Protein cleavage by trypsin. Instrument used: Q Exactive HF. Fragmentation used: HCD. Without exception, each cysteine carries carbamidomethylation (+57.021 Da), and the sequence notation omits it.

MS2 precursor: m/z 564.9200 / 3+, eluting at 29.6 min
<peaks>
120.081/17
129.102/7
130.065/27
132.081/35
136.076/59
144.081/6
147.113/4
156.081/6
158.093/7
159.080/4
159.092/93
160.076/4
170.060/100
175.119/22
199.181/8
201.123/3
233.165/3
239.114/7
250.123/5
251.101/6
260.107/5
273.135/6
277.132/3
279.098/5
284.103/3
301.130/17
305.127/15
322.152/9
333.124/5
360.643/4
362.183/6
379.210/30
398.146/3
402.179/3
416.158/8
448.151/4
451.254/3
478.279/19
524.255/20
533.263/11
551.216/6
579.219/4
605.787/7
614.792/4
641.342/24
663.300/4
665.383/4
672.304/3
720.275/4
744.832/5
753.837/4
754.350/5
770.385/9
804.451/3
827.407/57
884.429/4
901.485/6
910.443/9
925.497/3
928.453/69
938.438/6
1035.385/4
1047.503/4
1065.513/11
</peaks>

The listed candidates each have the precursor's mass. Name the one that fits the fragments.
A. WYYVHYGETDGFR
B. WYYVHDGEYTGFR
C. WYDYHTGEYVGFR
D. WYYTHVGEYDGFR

Which one? C, WYDYHTGEYVGFR.

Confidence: 99%
Marked peaks: y1 +R (175.119), y3 +GF (379.210), y4 +V (478.279), y5 +Y (641.342), y6 +E (770.385), y7 +G (827.407), y8 +T (928.453), y9 +H (1065.513), y9++ (533.263), y10++ +Y (614.792), y11++ +D (672.304), y12++ +Y (753.837), y1-NH3 (158.093), y3-NH3 (362.183), y8-H2O (910.443), y9-H2O (1047.503), y9-H2O++ (524.255), y10-H2O++ (605.787), y11-H2O++ (663.300), y12-H2O++ (744.832), a2 (322.152), internal HT (239.114), internal YD-CO (251.101), internal YH-CO (273.135), internal YD (279.098), internal YH (301.130), internal YHT (402.179), internal DYH (416.158), internal YDYH (579.219), imm(F) (120.081), imm(Y) (136.076), imm(W) (159.092)